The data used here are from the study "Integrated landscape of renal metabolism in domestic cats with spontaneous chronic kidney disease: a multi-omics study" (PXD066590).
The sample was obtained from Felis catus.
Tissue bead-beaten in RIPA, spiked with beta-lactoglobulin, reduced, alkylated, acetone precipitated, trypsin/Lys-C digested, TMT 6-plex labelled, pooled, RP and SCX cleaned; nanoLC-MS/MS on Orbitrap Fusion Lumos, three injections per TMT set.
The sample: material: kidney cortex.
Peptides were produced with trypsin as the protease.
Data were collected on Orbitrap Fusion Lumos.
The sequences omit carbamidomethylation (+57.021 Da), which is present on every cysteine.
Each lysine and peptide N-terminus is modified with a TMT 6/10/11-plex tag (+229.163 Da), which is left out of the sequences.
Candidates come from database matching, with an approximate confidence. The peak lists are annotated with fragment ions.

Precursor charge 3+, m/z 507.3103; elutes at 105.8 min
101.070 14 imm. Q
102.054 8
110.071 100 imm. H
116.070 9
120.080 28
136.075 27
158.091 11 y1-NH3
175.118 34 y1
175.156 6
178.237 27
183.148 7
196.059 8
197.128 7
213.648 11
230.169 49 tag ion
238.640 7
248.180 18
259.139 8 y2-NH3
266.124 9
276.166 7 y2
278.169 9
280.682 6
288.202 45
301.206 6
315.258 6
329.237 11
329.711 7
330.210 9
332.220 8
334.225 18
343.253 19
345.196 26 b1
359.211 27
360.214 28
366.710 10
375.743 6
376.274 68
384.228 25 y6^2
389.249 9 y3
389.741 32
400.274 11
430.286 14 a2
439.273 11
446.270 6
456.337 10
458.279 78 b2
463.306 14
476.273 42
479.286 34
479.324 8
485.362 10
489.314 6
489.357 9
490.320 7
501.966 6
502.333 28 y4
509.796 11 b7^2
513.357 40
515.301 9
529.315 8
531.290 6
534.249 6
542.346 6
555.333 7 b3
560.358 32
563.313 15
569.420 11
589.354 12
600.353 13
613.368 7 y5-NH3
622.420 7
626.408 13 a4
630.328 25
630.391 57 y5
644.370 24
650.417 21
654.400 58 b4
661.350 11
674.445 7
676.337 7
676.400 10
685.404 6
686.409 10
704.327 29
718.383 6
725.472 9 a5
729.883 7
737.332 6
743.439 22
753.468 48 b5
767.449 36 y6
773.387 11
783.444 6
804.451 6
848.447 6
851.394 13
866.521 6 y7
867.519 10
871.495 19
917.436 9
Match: DIPVVHQLLTR
Conf.: secure
Not ruled out: none found
Elemental formula: C66[13C]4H119N18[15N]O18
Mass error: +0.4 ppm
Intensity explained: 37%
Backbone bonds with an ion: 10 of 10
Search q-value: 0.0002
Taxon: Felis catus